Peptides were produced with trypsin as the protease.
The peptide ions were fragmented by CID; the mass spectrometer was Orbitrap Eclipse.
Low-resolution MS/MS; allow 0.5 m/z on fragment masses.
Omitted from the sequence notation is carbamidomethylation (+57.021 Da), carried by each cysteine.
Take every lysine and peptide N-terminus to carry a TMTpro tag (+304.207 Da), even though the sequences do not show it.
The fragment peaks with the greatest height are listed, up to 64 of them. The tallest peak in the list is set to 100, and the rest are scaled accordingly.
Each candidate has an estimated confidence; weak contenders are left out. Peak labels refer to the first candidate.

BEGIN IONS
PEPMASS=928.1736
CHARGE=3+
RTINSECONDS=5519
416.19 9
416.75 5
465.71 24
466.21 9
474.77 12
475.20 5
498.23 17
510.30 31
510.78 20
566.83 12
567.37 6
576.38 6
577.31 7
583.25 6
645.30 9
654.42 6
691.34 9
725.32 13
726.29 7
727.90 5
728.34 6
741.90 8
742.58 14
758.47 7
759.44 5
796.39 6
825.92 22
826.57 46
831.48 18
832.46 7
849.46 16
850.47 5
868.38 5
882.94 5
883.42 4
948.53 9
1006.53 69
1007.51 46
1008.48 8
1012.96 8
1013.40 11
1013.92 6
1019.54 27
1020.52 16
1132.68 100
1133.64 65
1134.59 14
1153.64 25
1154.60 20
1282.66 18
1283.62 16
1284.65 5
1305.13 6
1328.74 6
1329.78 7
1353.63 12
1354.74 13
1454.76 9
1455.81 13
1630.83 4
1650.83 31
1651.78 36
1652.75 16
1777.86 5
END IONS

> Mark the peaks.
mz,ion
1132.68,b9
1006.53,y10
1133.64,b9 iso1
1007.51,y10 iso1
1651.78,y16 iso1
510.30,b8²⁺
1650.83,y16
1019.54,b8
1153.64,y11
825.92,y16²⁺
1154.60,y11 iso1
1282.66,y12
831.48,b6-H2O
1283.62,y12 iso1
1020.52,b8 iso1
849.46,b6
725.32,y7
474.77,b7²⁺
1353.63,y13
566.83,b9²⁺
691.34,b4
1454.76,y14
645.30,y19³⁺
948.53,b7
741.90,b13-H2O²⁺
726.29,y7 iso1
832.46,b6-H2O iso1
577.31,y11²⁺
796.39,y8
654.42,y6
728.34,y14²⁺
1328.74,b11
583.25,y5
576.38,b3
850.47,b6 iso1
882.94,y17²⁺

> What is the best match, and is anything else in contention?
TVADGTVALPVTAEFPLAAAAEAHR (confidence 0.99)

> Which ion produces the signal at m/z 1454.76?
m/z 1454.76 is y14: the last 14 residues (TAEFPLAAAAEAHR), charge 1+.

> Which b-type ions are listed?
b3, b4, b6, b7, b8, b9 and b11.

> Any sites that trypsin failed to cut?
Count: 0.

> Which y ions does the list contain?
y5, y6, y7, y8, y10, y11, y12, y13, y14, y16, y17 and y19.